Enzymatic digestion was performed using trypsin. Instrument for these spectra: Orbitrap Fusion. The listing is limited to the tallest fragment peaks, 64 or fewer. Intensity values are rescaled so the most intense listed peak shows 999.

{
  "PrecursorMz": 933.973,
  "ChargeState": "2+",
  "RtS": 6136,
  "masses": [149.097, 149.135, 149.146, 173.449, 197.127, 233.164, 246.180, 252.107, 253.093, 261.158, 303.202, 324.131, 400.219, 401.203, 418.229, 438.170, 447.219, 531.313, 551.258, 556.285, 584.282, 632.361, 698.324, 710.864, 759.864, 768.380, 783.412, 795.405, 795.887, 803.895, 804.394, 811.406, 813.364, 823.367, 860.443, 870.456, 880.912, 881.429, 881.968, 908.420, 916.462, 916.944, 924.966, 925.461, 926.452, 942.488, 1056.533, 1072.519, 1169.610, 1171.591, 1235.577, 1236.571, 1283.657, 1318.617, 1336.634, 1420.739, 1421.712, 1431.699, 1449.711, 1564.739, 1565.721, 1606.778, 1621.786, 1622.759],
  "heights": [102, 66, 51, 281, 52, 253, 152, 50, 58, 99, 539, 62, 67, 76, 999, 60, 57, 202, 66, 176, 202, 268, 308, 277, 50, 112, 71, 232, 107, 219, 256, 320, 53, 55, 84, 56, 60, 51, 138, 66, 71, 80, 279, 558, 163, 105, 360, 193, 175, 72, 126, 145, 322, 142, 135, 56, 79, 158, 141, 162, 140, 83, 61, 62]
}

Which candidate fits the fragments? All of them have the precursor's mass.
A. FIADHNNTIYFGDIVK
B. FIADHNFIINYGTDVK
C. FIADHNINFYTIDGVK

C, FIADHNINFYTIDGVK.

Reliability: 99%
Annotation: y2 at 246.18, y3 at 303.20, y4 at 418.23, y5 at 531.31, y6 at 632.36, y8 at 942.49, y9 at 1056.53, y10 at 1169.61, y11 at 1283.66, y12 at 1420.74, y12++ at 710.86, y13++ at 768.38, y14 at 1606.78, y14++ at 803.90, y15++ at 860.44, b2 at 261.16, b4 at 447.22, b5 at 584.28, b6 at 698.32, b7 at 811.41, b8 at 925.46, b9 at 1072.52, b10 at 1235.58, b11 at 1336.63, b12 at 1449.71, b13 at 1564.74, y4-H2O at 400.22, y4-NH3 at 401.20, y13-NH3++ at 759.86, b8-NH3 at 908.42, b11-H2O at 1318.62, b12-H2O at 1431.70, a2 at 233.16, a5 at 556.29, a7 at 783.41, a12 at 1421.71, parent-H2O++ at 924.97, internal HN at 252.11, internal DH at 253.09, internal ADH at 324.13, internal ADHN at 438.17, y14++ iso1 at 804.39, b10 iso1 at 1236.57